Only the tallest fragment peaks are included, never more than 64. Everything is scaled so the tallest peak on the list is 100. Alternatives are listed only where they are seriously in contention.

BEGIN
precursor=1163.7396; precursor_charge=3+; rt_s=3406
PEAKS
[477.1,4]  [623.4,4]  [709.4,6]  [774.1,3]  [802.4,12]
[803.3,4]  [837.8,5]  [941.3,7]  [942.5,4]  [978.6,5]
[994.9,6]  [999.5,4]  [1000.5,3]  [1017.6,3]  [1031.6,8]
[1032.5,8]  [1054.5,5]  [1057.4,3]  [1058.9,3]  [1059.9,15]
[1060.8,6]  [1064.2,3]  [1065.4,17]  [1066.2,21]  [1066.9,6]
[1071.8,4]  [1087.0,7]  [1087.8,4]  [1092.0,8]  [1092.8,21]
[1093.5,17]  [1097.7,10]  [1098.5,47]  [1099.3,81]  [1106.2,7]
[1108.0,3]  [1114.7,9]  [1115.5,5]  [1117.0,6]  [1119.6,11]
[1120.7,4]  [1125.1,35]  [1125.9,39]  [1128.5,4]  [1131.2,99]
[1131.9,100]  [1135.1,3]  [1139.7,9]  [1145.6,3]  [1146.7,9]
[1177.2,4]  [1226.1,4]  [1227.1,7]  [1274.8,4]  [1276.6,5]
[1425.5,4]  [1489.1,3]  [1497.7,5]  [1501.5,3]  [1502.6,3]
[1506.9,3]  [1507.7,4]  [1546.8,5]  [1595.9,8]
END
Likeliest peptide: T(ph)PT(ph)PLMANDS(ph)TETSEAGEEEEDHEGDSENK
ID confidence: 0.15
Also possible: TPTPLMANDS(ph)TET(ph)S(ph)EAGEEEEDHEGDSENK (0.10); T(ph)PT(ph)PLMANDST(ph)ETSEAGEEEEDHEGDSENK (0.10); T(ph)PT(ph)PLMANDSTETS(ph)EAGEEEEDHEGDSENK (0.05)
Positional isomers that this scan does not fully resolve.
Observed mass: 3488.197 Da
Assigned peaks under the best match: 1131.2: parent-98(3+), 802.4: y14(2+), 1097.7: y29-18(3+), 1117.0: b20-98(2+), 709.4: y12(2+), 837.8: y15(2+), 477.1: y4

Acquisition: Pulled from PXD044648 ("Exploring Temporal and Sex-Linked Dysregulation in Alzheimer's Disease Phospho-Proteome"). The sample comes from Mus musculus. Experimental condition: material: hippocampus; time: 9 months of age; extract: TiO2-enriched phosphopeptides. The proteins underwent trypsin digestion. Data were collected with CID fragmentation on LTQ Orbitrap Elite. Fragment masses are of low resolution, good to about 0.5 m/z.